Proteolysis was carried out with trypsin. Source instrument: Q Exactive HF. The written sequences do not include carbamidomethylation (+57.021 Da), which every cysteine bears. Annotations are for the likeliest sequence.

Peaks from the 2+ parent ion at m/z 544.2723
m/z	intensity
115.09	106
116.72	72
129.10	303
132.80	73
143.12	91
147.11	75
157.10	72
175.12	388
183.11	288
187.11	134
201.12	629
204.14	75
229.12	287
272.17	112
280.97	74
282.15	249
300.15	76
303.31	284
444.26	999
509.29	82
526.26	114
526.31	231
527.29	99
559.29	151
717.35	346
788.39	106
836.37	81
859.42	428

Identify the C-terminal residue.
Arginine, R.

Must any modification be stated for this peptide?
None.

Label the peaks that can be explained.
[(175.12, "y1"), (201.12, "a2"), (229.12, "b2"), (282.15, "b3-H2O"), (300.15, "b3"), (444.26, "y4"), (559.29, "y5"), (717.35, "y7"), (788.39, "y8"), (859.42, "y9")]

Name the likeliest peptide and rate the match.
EVAASADPATR (99%)

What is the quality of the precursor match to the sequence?
The expected m/z is 544.2726, making the error -0.5 ppm.

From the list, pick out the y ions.
y1, y4, y5, y7, y8 and y9.